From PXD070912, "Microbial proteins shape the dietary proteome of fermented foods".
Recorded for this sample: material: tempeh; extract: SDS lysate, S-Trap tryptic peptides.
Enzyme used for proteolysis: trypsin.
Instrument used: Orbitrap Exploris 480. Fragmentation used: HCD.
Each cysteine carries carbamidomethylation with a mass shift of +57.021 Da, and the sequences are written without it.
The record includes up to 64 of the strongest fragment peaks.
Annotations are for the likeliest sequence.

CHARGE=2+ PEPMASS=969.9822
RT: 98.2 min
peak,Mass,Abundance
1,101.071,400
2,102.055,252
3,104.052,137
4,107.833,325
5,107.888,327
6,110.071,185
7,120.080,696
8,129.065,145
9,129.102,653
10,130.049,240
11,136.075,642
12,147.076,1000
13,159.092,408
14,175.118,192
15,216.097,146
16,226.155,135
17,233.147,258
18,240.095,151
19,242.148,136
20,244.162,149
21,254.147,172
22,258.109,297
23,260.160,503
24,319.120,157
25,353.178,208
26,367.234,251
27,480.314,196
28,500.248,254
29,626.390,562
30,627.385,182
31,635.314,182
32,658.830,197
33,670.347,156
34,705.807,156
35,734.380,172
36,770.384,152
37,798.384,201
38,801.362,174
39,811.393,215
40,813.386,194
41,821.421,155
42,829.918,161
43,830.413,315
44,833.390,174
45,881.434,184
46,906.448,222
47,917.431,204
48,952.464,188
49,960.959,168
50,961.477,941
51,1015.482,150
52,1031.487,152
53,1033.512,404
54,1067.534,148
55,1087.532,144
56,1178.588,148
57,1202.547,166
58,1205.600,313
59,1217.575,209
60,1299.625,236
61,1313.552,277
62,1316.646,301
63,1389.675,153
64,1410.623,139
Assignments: y(1) +Q (147.076); y(2) +I (260.160); y(6) (626.390); b(2) +EQ (258.109); b(11) (1313.552); b(12) +P (1410.623); y(1)-H2O (129.065); y(1)-NH3 (130.049); y(2)-H2O (242.148); y(12)-H2O (1316.646); b(2)-H2O (240.095); b(3)-H2O (353.178); b(4)-H2O (500.248); a(1) (102.055); prec-H2O(2+) (960.959); prec-NH3(2+) (961.477); int. PGVL (367.234); int. PGVLI (480.314); Q immonium (101.071); F immonium (120.080); Y immonium (136.075)
First choice: EQIFSTYSDNQPGVLIQ (70%)